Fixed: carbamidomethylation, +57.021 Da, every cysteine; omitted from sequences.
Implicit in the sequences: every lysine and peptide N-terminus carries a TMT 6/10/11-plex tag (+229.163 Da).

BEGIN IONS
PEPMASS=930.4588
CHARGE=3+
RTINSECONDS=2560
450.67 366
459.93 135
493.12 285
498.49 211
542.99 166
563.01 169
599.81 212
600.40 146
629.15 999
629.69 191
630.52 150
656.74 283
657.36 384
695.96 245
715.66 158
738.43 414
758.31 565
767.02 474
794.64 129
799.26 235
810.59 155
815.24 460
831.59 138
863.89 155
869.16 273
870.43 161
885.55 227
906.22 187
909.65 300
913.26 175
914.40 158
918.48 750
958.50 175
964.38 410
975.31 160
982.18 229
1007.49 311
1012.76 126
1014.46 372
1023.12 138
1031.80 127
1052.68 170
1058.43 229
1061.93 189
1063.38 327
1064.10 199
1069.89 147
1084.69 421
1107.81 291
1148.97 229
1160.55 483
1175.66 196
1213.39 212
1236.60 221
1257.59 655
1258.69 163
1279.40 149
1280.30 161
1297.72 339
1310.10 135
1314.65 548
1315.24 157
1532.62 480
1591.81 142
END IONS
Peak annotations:
m/z 493.12: y4
m/z 909.65: y8
m/z 1063.38: y10
m/z 1160.55: y11
m/z 1257.59: y12
m/z 629.15: y12^2
m/z 1314.65: y13
m/z 1591.81: y15
m/z 450.67: b6^2
m/z 542.99: b8^2
m/z 599.81: b9^2
m/z 738.43: b11^2
m/z 1532.62: b12
m/z 767.02: b12^2
m/z 815.24: b13^2
m/z 863.89: b14^2
m/z 1148.97: b20^2
m/z 1084.69: b8 or b19^2
m/z 1258.69: y12 iso1
Match: GITHFDLANNYGPPPGSAEENFGR (fairly high)
Modified residues: only the fixed ones
Theoretical neutral mass: 2788.3408 Da
Precursor mass error: +4.9 ppm
Bond coverage: 9 of 23
Organism: Escherichia coli
Neutral mass: 2788.355 Da
Order taken from the database: G1-D6, L7-A8, N10-Y11, P15-G16, S17-E20, N21-R24

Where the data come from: The sample derives from Escherichia coli. Proteolysis: trypsin. Mass spectrometer: Orbitrap Fusion. Fragmentation method: CID. Fragments were measured at unit resolution, so match them within 0.5 m/z.